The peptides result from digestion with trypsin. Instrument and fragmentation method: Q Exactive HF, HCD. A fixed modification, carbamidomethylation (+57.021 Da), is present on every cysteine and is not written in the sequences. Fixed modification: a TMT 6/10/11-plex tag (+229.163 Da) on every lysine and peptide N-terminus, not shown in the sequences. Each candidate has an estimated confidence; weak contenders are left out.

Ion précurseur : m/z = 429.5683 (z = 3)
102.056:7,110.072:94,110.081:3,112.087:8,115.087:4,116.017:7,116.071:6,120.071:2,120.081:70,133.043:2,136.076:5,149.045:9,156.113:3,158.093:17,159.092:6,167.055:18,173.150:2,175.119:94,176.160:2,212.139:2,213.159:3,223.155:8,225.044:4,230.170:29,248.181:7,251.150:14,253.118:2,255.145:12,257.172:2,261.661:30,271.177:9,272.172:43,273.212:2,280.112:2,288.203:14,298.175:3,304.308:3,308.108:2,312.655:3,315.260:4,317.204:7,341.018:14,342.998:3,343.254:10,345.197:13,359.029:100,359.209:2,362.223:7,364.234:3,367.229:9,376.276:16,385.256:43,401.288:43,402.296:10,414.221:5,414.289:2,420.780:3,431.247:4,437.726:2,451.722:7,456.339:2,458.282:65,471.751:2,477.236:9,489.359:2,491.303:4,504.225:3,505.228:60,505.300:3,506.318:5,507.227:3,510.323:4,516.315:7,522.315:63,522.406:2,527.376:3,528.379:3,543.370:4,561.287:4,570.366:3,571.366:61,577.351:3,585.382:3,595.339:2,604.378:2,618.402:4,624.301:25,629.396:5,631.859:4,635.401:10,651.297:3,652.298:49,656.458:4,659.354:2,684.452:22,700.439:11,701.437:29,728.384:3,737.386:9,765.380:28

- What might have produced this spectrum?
  DCFLHLPR
Match probability: 0.99

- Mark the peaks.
  110.072 H immonium | 175.119 y1 | 120.081 F immonium | 522.315 y4 | 505.228 b2 | 652.298 b3 | 272.172 y2 | 385.256 y3 | 261.661 y4(2+) | 230.170 tag ion | 765.380 b4 | 624.301 a3 | 158.093 y1-NH3 | 251.150 int LH | 345.197 b1 | 255.145 y2-NH3 | 635.401 y5 | 737.386 a4 | 477.236 a2 | 112.087 R-NH3 immonium | 223.155 int LH-CO | 317.204 a1 | 451.722 b5(2+) | 364.234 int LHL | 471.751 y7(2+) | 133.043 C(cam) immonium | 280.112 int CF-CO | 308.108 int CF

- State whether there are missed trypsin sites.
  No site was missed.

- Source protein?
  Peroxisomal ATPase PEX1 (Pex1, D3ZZB2), residues 26 to 33.